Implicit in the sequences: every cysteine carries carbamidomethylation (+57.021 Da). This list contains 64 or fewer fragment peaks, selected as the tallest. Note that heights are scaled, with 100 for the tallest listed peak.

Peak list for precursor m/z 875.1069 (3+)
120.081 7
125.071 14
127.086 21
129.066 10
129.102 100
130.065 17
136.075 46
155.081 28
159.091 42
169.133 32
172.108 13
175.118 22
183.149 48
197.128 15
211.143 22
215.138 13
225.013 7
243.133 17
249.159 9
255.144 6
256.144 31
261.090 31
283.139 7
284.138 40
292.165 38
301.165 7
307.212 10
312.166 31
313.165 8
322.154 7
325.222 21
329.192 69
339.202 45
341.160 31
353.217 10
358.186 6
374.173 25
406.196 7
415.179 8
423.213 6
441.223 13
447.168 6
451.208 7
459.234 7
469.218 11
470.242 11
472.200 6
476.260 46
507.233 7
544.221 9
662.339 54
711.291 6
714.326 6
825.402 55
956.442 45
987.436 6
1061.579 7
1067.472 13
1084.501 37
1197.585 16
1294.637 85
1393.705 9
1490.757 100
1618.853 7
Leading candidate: GAGPWMELYKPVPLQMYWFPGR
Estimated probability: 99%
Precursor error: +2.8 ppm
Intensity explained: 84%
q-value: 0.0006
Protein: Putative hydroxylamine oxidoreductase hao (hao, Q1Q5N7)
Position in protein: 68-89
Species: Kuenenia stuttgartiensis
Neutral mass: 2622.299 Da
Peaks accounted for:
120.081 7 imm. F
125.071 14 unassigned
127.086 21 int. GP-CO
129.066 10 b2+
129.102 100 unassigned
130.065 17 unassigned
136.075 46 imm. Y
155.081 28 int. GP
159.091 42 imm. W
169.133 32 int. PV-CO
172.108 13 unassigned
175.118 22 y1+
183.149 48 int. PL-CO
197.128 15 int. PV
211.143 22 int. PL
215.138 13 int. EL-CO
225.013 7 unassigned
243.133 17 int. EL
249.159 9 unassigned
255.144 6 a4+
256.144 31 int. PW-CO
261.090 31 int. ME
283.139 7 b4+
284.138 40 int. PW
292.165 38 int. YK
301.165 7 unassigned
307.212 10 unassigned
312.166 31 y3-NH3+
313.165 8 unassigned
322.154 7 unassigned
325.222 21 int. KPV
329.192 69 y3+
339.202 45 int. PLQ
341.160 31 int. GPW
353.217 10 unassigned
358.186 6 unassigned
374.173 25 int. MEL
406.196 7 int. ELY
415.179 8 int. PWM
423.213 6 unassigned
441.223 13 a5+
447.168 6 int. WME
451.208 7 b5-H2O+
459.234 7 y4-NH3+
469.218 11 b5+
470.242 11 int. PLQM
472.200 6 int. GPWM
476.260 46 y4+
507.233 7 unassigned
544.221 9 int. PWME
662.339 54 y5+
711.291 6 b7-H2O+
714.326 6 unassigned
825.402 55 y6+
956.442 45 y7+
987.436 6 b9-H2O+
1061.579 7 unassigned
1067.472 13 y8-NH3+
1084.501 37 y8+
1197.585 16 y9+
1294.637 85 y10+
1393.705 9 y11+
1490.757 100 y12+
1618.853 7 y13+

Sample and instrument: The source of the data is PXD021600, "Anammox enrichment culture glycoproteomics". Organisms in this study: Candidatus Kuenenia stuttgartensis and Candidatus Brocadia sapporoensis. Recorded for this sample: material: enrichment culture biomass. Enzyme used for proteolysis: trypsin. Fragment spectra were generated by HCD and measured on Q Exactive.